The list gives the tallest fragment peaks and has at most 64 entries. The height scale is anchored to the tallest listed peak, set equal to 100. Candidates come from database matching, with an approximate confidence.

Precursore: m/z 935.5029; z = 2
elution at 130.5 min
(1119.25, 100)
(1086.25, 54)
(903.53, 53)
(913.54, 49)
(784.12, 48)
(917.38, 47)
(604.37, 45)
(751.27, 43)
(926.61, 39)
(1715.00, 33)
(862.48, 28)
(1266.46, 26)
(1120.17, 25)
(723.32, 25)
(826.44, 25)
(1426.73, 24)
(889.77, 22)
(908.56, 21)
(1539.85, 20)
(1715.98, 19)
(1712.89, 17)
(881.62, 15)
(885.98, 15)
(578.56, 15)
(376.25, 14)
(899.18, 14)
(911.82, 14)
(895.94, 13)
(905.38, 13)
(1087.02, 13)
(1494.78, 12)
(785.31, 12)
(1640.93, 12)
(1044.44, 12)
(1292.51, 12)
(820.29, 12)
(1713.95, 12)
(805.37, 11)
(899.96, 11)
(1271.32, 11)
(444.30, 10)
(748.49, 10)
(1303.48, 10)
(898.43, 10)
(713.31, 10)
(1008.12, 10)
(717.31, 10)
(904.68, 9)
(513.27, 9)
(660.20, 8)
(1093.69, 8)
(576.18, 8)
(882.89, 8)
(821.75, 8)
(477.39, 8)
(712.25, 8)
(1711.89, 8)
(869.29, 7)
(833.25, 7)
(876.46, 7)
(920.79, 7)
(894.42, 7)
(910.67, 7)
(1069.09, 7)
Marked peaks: y9 = 1119.25; b3 = 604.37; b4 = 751.27; p-18^2+ = 926.61; y7 = 862.48; y10 = 1266.46; y9 M+1 = 1120.17; a4 = 723.32; y11 = 1426.73; y12 = 1539.85; y3 = 578.56; y1 = 376.25; b12 = 1494.78; b10 = 1292.51; a5 = 820.29; y6 = 805.37; b2 = 444.30; y5 = 748.49; a3 = 576.18; y2 = 477.39
Proposed sequence: (+229.16)-TLC(+57.02)FPC(+57.02)GGGLTTK(+229.16)
Chance of being right: 99%
Chemical formula: C76[13C]8H138N18[15N]2O23S2 | Calculated monoisotopic mass: 1868.9894 Da | Bonds covered: 10 of 12 | Neutral mass: 1868.991 Da | Order not fixed by the main ion series: P5-C6, G9-L10

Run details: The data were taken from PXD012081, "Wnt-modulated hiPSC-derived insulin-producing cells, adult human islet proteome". Sampled organism(s): Homo sapiens. Sample conditions: run type: fraction series; material: hiPSC-derived pancreatic endocrine cells and adult pancreatic islets (mixed in TMT pool); extract: basic pH reversed-phase peptide fraction. Proteolysis: trypsin. The peptide ions were fragmented by CID; the mass spectrometer was Orbitrap Fusion. MS2 resolution: low (0.5 m/z tolerance).